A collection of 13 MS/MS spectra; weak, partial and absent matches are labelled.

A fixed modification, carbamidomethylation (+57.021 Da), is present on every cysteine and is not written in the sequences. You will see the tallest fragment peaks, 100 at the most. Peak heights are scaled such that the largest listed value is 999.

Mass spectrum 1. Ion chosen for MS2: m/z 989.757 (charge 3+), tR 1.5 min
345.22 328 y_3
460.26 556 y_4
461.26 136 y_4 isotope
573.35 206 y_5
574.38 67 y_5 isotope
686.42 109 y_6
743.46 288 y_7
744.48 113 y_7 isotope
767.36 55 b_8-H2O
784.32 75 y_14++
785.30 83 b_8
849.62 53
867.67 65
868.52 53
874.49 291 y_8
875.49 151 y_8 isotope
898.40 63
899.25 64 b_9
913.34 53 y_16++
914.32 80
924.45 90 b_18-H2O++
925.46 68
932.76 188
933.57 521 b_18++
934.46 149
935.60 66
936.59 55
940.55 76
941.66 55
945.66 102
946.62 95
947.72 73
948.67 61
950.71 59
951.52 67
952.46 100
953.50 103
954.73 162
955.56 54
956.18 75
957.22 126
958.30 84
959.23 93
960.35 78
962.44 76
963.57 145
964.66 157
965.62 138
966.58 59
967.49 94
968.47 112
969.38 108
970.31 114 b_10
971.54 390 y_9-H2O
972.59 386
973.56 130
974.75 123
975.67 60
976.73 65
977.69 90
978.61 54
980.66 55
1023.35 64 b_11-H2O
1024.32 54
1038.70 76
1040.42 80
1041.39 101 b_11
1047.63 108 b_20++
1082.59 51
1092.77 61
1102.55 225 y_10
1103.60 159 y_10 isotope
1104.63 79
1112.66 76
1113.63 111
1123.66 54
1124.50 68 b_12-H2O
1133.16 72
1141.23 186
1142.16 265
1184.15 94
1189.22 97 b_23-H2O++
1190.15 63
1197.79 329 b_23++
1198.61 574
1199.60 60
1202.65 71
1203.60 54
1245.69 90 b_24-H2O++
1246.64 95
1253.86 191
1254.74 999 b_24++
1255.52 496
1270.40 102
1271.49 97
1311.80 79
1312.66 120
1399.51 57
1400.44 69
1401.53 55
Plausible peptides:
  GGDGN[Deamidated]YGYNAATEEYGNMIDMGILDPTK, probability 55%
  GGDGNYGYN[Deamidated]AATEEYGNMIDMGILDPTK, probability 25%
Too few site-determining ions to place the modification firmly.

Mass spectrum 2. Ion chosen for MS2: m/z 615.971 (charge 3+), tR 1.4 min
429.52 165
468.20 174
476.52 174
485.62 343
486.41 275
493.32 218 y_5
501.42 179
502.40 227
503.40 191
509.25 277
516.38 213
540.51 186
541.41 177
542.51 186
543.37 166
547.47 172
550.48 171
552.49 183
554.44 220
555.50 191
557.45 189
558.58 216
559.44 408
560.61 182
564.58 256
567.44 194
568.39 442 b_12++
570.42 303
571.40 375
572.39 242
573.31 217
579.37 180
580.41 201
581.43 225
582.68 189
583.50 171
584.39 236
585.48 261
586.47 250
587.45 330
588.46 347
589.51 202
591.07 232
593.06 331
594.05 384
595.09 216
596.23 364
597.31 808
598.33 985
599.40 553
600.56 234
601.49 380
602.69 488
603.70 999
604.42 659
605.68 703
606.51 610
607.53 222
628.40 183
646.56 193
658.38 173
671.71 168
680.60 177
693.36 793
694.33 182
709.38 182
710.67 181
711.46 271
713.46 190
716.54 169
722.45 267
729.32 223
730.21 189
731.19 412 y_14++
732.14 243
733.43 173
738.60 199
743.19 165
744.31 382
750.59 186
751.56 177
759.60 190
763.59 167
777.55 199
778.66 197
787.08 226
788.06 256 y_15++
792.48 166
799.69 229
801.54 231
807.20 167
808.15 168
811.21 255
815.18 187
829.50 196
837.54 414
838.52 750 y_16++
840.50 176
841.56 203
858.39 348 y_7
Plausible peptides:
  GITITSAATTAFW[Dioxidation]SGMAK, probability 75%
  GITITSAATTAFWSGM[Dioxidation]AK, probability 10%
Too few site-determining ions to place the modification firmly.

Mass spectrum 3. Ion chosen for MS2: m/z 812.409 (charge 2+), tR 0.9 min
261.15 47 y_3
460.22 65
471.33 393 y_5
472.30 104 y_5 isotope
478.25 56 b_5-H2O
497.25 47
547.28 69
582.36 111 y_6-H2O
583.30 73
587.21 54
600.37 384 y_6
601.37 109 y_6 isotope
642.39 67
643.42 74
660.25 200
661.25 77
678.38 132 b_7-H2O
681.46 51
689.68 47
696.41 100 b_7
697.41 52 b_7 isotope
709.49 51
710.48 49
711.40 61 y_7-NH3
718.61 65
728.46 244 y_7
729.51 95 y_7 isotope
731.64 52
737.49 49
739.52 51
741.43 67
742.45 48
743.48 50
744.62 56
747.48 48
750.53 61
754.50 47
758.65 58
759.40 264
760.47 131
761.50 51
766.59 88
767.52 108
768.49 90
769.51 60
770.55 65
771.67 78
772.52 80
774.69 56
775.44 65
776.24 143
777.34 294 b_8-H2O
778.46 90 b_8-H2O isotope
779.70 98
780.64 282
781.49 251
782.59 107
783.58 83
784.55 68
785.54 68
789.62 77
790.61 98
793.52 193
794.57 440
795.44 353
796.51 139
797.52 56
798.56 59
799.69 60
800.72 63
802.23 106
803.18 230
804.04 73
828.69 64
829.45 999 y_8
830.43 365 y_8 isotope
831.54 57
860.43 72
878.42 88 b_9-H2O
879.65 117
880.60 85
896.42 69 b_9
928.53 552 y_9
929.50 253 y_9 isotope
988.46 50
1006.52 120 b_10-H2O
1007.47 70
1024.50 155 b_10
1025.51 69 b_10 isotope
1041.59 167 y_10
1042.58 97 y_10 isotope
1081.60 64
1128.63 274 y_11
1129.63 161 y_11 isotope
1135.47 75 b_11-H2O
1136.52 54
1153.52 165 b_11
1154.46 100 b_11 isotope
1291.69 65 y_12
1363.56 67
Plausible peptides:
  STGSYSLVTQQ[Deamidated]PLGGK, probability 98%
Molecular formula: C70H114N18O26
Share of listed intensity explained: 48%

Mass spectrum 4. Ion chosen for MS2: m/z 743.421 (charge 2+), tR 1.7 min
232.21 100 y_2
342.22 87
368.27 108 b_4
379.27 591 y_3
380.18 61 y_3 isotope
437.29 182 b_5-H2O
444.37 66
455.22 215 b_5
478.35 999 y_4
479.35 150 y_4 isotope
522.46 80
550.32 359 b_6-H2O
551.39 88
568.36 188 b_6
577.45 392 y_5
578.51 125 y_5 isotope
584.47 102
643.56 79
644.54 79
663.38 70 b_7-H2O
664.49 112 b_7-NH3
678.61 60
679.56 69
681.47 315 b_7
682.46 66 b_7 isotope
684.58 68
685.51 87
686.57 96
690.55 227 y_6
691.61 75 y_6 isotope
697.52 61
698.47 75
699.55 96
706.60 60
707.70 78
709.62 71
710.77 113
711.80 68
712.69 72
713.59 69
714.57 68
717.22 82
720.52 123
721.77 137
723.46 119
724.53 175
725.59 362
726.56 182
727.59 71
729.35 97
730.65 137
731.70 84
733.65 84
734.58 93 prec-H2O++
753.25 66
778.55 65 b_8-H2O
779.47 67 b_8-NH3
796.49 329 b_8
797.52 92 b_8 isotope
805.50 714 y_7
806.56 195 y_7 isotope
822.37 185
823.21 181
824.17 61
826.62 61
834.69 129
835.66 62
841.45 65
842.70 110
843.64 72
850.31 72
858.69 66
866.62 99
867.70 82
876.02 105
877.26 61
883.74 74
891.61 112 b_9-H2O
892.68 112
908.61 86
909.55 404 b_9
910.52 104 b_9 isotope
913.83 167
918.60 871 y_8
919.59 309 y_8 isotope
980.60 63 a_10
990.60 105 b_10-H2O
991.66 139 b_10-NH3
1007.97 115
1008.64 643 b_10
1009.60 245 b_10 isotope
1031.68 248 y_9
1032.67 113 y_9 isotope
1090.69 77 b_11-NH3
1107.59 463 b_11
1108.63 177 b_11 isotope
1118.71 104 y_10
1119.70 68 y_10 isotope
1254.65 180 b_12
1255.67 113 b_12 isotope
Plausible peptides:
  [Delta:H(2)C(2)]-LGGNSLLDLVVFGR, probability 75%

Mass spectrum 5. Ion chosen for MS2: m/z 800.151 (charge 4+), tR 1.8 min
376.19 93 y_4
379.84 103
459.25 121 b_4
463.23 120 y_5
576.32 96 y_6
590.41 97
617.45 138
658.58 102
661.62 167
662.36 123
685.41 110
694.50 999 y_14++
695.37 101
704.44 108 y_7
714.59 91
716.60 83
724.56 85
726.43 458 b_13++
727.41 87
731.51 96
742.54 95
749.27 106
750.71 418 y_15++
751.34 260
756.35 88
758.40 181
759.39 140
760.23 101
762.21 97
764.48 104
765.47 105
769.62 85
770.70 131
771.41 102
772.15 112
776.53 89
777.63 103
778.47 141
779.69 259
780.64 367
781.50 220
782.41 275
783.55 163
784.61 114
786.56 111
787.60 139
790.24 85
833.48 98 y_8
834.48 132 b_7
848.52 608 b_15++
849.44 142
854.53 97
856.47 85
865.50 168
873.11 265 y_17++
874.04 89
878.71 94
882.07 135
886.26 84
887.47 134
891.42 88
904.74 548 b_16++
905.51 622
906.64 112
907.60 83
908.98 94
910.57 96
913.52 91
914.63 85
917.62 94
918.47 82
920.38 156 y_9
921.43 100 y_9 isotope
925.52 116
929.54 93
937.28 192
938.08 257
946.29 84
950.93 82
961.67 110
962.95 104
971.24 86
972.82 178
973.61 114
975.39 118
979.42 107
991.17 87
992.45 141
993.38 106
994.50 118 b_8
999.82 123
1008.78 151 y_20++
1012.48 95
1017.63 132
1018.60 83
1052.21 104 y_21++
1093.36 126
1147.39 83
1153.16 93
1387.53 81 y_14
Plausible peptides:
  VVFLPDYCVSAAEMLIPAADISEQISTAGK as its M+2 isotope, probability 99%
Molecular formula: C142H227N33O46S2
Share of listed intensity explained: 32%

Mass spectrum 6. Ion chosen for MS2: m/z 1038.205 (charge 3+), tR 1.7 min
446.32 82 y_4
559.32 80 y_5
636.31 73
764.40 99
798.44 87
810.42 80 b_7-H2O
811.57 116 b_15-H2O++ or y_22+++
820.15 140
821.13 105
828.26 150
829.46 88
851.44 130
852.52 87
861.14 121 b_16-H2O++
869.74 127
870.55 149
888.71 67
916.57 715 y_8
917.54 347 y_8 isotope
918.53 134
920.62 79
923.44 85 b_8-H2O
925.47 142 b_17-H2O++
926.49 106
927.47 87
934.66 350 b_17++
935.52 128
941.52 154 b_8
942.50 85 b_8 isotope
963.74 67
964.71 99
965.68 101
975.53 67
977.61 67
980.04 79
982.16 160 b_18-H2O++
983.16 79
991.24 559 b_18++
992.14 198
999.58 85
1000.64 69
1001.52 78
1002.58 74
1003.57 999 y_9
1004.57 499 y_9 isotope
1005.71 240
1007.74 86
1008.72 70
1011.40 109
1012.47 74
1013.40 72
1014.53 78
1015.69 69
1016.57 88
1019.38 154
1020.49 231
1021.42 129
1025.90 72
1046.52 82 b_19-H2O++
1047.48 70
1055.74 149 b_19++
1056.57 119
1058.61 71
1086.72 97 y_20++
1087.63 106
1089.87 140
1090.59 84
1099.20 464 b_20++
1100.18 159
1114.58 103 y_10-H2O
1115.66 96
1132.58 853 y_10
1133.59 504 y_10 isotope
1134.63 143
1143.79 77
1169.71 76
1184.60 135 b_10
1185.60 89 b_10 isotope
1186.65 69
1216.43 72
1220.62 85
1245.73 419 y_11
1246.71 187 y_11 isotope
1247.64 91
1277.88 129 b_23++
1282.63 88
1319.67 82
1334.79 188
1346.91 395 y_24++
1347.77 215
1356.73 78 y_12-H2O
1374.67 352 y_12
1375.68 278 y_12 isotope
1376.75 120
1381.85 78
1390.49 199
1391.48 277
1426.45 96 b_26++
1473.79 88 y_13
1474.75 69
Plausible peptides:
  GYLSPYFIN[Deamidated]KPETGAVELESPFILLADK, probability 95%
Molecular formula: C147H222N30O44
Share of listed intensity explained: 56%

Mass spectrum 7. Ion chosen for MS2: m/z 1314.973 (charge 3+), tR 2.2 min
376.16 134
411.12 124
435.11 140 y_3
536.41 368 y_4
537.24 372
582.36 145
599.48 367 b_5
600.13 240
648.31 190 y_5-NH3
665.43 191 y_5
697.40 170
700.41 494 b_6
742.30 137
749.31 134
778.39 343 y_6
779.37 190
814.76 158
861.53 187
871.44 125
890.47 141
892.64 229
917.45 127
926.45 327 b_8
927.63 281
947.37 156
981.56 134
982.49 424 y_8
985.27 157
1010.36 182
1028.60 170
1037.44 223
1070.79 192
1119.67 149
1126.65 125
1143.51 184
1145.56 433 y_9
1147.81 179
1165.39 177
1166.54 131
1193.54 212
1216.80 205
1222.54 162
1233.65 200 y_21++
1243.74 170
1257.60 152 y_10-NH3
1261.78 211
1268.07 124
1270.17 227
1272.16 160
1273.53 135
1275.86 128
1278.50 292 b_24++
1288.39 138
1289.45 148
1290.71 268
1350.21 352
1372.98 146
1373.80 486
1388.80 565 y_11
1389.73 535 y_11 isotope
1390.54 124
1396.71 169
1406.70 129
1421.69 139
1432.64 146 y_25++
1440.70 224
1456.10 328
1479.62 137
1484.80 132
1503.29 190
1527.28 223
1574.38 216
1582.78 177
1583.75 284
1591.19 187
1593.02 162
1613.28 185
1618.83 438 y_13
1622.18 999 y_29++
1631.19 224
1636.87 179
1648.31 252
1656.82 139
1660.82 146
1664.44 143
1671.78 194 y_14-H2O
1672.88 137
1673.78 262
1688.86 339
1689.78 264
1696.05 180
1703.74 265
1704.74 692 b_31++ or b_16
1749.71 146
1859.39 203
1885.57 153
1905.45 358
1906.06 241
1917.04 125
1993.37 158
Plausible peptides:
  VCPIETPEGPNIGLINSLSVYAQ[Deamidated]TNEYGFLETPYR, probability 45%
  VCPIETPEGPNIGLINSLSVYAQTN[Deamidated]EYGFLETPYR, probability 35%
  VCPIETPEGPNIGLIN[Deamidated]SLSVYAQTNEYGFLETPYR, probability 10%
Too few site-determining ions to place the modification firmly.

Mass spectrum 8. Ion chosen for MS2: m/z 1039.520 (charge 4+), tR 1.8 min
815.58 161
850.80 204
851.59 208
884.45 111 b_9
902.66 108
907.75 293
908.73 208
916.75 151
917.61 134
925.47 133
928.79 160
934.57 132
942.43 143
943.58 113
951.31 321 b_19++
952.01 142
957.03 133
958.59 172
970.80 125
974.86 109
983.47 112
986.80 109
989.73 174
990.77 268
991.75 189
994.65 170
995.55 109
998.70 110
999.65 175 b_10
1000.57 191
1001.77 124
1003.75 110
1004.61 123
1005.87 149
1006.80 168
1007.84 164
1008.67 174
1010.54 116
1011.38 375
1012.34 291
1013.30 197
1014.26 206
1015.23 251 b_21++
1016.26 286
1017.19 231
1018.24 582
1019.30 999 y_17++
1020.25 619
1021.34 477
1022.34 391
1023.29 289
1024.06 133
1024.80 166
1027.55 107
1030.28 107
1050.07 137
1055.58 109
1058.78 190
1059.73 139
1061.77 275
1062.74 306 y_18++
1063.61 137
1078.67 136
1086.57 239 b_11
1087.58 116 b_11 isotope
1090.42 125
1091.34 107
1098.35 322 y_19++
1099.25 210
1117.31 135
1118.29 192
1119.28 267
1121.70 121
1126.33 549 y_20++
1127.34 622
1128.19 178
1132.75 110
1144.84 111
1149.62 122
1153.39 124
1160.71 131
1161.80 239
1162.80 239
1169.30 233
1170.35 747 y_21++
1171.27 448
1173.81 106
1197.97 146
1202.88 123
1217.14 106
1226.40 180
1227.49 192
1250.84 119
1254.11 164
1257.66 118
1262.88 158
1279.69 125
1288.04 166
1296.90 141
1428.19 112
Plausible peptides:
  LAVVSTANQDSPLM[Oxidation]GEAISGASGYPILGLDVWEHAYYLK as its M+3 isotope, probability 80%
  LAVVSTANQDSP[Oxidation]LMGEAISGASGYPILGLDVWEHAYYLK as its M+3 isotope, probability 10%
Too few site-determining ions to place the modification firmly.

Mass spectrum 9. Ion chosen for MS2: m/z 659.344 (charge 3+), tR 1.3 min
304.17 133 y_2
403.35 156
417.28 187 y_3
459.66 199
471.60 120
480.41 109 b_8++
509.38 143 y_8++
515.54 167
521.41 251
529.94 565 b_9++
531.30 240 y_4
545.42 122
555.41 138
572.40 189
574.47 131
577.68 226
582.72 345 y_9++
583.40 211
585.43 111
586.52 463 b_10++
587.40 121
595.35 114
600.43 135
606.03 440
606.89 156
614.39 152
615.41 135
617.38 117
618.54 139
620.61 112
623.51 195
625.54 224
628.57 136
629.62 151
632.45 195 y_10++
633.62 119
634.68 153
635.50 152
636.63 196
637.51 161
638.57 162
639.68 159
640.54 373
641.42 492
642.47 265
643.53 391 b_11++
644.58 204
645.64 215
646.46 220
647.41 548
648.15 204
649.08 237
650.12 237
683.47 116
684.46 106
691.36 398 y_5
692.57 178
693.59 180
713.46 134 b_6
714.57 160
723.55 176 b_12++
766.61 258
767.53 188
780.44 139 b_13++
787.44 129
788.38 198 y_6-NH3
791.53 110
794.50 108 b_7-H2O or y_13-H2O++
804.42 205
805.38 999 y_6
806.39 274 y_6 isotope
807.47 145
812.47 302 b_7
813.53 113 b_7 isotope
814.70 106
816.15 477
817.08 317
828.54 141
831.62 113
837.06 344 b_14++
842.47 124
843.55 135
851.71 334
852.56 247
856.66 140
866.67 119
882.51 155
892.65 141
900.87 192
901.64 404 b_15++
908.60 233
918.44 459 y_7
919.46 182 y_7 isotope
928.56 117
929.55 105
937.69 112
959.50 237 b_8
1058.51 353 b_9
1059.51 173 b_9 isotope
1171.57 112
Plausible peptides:
  EKLDNLVFVINCNLQ[Deamidated]R, probability 98%
Molecular formula: C86H142N24O27S
Share of listed intensity explained: 36%

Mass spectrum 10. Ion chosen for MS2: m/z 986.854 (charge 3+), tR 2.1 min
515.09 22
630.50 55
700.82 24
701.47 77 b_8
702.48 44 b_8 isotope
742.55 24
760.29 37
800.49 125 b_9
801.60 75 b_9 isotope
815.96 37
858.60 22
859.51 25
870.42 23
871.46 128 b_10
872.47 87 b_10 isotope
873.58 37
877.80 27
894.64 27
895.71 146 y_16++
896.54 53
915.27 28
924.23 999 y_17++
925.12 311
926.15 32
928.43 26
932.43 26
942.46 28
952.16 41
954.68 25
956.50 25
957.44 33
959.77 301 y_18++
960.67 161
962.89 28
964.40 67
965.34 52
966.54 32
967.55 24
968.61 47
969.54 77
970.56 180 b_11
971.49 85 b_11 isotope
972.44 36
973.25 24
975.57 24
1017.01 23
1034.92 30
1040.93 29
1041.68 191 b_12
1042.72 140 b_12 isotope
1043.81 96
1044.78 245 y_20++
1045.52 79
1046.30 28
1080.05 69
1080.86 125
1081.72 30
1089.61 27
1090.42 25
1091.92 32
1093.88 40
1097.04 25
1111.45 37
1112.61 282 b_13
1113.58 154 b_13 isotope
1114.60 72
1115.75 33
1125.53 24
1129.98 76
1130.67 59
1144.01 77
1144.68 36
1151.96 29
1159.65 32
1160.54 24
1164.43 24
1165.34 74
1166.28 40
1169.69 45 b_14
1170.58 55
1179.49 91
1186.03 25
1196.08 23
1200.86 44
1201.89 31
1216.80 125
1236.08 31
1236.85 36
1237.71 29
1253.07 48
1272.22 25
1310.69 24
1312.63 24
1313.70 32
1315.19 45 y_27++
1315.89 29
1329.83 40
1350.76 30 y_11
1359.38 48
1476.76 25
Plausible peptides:
  [Delta:H(2)C(2)]-FGVSAAAAVAVAAGPAEAAEEKTEFDVILK, probability 40%

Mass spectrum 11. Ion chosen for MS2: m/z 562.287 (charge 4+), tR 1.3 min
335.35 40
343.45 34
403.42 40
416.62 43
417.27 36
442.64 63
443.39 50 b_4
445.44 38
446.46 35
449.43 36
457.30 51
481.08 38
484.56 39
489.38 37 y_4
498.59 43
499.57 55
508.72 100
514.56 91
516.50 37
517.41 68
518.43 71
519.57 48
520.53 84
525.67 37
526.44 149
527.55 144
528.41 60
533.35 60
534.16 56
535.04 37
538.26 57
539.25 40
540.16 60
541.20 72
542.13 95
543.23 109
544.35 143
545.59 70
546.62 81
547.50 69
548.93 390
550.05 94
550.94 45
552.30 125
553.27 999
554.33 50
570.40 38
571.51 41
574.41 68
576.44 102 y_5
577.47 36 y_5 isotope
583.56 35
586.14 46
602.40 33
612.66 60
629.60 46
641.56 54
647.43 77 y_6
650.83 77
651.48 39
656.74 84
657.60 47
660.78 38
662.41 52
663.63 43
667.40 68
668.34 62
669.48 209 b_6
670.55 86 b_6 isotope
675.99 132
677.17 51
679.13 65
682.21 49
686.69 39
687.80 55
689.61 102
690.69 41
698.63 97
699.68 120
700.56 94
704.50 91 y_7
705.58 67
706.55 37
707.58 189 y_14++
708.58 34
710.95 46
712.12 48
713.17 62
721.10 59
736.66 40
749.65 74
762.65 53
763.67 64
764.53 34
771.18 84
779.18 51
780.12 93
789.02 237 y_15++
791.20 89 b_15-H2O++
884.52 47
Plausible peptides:
  LAEEIIYGVEHVSTGASNDIK as its M+1 isotope, probability 99%
Molecular formula: C98H157N25O35
Share of listed intensity explained: 15%

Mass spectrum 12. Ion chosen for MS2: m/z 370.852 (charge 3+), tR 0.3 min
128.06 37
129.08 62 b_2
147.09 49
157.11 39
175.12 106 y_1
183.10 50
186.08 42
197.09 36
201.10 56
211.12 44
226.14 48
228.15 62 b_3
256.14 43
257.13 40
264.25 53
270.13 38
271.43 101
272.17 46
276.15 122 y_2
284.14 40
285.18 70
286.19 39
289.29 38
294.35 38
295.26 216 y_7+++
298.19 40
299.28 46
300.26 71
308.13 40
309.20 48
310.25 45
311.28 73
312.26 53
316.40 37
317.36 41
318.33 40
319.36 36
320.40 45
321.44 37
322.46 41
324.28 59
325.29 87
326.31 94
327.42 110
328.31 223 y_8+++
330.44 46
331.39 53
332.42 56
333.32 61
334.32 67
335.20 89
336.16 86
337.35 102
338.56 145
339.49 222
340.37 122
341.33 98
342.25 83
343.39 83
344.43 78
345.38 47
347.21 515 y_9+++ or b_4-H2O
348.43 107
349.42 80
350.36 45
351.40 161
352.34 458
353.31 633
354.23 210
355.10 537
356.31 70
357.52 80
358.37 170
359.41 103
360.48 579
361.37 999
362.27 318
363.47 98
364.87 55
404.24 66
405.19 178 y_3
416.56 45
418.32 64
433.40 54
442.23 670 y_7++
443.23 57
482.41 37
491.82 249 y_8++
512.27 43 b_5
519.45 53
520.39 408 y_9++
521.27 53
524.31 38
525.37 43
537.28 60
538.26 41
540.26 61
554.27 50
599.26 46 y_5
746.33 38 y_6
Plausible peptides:
  AGVHFGHQ[Deamidated]TR, probability 95%
Molecular formula: C48H71N17O14
Share of listed intensity explained: 25%

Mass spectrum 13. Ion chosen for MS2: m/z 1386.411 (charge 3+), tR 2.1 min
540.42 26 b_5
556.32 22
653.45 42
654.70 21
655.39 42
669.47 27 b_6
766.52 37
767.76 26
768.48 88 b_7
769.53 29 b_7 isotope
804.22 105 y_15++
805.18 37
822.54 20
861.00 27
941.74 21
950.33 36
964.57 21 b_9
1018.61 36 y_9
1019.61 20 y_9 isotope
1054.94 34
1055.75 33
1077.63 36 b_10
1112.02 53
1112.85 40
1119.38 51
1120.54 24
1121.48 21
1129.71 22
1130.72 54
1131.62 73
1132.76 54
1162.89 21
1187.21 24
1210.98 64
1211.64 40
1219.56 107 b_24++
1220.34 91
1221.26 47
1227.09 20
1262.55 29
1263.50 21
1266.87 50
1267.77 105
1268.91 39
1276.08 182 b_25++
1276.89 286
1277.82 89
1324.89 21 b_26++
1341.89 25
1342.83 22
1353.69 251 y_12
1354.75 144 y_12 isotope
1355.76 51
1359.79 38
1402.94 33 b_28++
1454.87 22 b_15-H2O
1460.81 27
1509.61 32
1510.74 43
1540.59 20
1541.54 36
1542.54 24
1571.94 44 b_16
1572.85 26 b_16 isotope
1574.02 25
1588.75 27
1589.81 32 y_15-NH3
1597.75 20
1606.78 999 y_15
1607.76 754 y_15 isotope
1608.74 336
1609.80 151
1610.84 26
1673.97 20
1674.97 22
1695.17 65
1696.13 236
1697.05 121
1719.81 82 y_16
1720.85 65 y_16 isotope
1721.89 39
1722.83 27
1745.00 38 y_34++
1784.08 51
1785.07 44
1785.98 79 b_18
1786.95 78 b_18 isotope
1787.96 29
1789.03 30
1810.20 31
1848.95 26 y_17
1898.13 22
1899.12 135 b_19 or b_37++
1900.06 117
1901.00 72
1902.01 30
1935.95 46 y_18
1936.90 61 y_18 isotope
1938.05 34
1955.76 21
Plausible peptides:
  LPTEVEVPVIGGHSGVTILPLLSQ[Deamidated]IPGVSFTEQEAAELTK, probability 45%
  LPTEVEVPVIGGHSGVTILPLLSQIPGVSFTEQ[Deamidated]EAAELTK, probability 25%
Too few site-determining ions to place the modification firmly.

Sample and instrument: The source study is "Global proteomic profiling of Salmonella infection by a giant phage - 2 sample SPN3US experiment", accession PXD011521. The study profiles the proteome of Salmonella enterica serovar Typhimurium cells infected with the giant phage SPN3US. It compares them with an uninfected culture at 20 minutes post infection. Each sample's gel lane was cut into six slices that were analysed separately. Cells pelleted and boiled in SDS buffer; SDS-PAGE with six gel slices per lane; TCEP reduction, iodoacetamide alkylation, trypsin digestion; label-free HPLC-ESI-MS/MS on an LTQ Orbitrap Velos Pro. Proteins were proteolysed with trypsin. MS/MS acquired on LTQ Orbitrap Velos. Fragments were measured at unit resolution, so match them within 0.5 m/z.